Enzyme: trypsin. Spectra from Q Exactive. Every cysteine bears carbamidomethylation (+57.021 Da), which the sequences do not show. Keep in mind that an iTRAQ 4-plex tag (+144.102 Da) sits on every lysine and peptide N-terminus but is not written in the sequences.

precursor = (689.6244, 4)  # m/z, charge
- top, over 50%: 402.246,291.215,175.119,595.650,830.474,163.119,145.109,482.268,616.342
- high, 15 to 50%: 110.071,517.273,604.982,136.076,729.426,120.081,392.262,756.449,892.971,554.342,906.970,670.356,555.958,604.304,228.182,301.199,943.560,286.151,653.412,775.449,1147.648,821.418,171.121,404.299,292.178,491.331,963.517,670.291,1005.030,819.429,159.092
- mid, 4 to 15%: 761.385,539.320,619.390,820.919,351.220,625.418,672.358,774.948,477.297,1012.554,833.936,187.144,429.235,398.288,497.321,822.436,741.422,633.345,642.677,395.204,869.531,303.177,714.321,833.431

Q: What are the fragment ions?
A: 110.071 immonium H; 120.081 immonium F; 145.109 intact tag; 175.119 y1; 286.151 y2-NH3; 292.178 b1; 303.177 y2; 351.220 b3 2+; 402.246 y3; 429.235 b2; 477.297 internal-KGF; 482.268 b5 2+; 517.273 y4; 555.958 b10 3+; 604.304 b7 2+; 604.982 b11 3+; 616.342 y5; 642.677 b12 3+; 672.358 internal-HKFD; 729.426 y6; 774.948 y12 2+; 775.449 y12 2+ M+1; 830.474 y7; 833.431 b10 2+; 833.936 b10 2+ M+1; 906.970 b11 2+; 943.560 y8; 1005.030 b13-H2O 2+; 1147.648 y10

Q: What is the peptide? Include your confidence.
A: FHKFDEDEKGFITIVDVQR 99%

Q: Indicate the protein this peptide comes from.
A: Glycerol-3-phosphate dehydrogenase, mitochondrial (Gpd2, Q64521), residues 632 to 650.

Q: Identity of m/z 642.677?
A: m/z 642.677: b12 3+, the first 12 residues (FHKFDEDEKGFI), charge 3+.

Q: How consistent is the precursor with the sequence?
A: Using the theoretical m/z of 689.6249, one obtains an error of -0.8 ppm.